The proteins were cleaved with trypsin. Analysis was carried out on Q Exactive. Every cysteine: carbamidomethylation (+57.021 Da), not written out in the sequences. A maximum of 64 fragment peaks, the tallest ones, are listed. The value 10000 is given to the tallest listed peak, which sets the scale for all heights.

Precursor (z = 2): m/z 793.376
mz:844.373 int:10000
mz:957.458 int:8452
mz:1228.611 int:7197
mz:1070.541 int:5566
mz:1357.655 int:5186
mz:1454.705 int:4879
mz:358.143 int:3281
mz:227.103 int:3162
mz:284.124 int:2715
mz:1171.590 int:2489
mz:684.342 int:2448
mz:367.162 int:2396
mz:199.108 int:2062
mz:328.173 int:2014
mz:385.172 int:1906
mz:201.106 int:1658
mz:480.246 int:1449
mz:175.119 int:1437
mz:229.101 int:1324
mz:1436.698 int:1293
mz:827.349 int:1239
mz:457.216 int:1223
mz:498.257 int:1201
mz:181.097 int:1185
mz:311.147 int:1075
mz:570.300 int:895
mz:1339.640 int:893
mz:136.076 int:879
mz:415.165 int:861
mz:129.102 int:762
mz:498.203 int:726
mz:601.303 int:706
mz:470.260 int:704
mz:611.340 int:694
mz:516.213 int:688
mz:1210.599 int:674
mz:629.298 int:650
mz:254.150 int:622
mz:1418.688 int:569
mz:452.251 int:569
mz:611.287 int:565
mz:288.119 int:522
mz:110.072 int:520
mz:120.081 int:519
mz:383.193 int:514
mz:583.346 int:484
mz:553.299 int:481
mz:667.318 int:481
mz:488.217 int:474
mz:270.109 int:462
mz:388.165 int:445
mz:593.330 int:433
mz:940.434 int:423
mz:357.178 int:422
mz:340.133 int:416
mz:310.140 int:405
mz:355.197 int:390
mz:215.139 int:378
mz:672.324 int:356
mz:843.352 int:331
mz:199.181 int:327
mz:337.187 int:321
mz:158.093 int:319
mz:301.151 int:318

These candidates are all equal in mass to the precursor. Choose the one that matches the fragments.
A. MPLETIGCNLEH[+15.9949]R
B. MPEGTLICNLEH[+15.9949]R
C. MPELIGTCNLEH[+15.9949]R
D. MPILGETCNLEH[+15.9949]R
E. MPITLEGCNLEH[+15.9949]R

Selected: B, MPEGTLICNLEH[+15.9949]R. b and y ions that find a matching peak: 9 for A, 17 for B, 11 for C, 9 for D and 9 for E.

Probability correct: 90%
Assignments: Imm-H 110.072, y1-NH3 158.093, y1 175.119, internal PE-CO 199.108, a2 201.106, internal TL 215.139, internal PE 227.103, b2 229.101, internal EGT-H2O 270.109, internal PEG 284.124, internal EGT 288.119, y2-NH3 311.147, y2 328.173, b3-H2O 340.133, internal NLE 357.178, b3 358.143, internal PEGT 385.172, internal ICN 388.165, b4 415.165, y3 457.216, a5 488.217, b5-H2O 498.203, internal PEGTL 498.257, b5 516.213, y4 570.300, a6 601.303, b6-H2O 611.287, internal PEGTLI 611.340, b6 629.298, y5-NH3 667.318, y5 684.342, y6-NH3 827.349, y6 844.373, y7-NH3 940.434, y7 957.458, y8 1070.541, y9 1171.590, y10-H2O 1210.599, y10 1228.611, y11-H2O 1339.640, y11 1357.655, y12-H2O 1436.698, y12 1454.705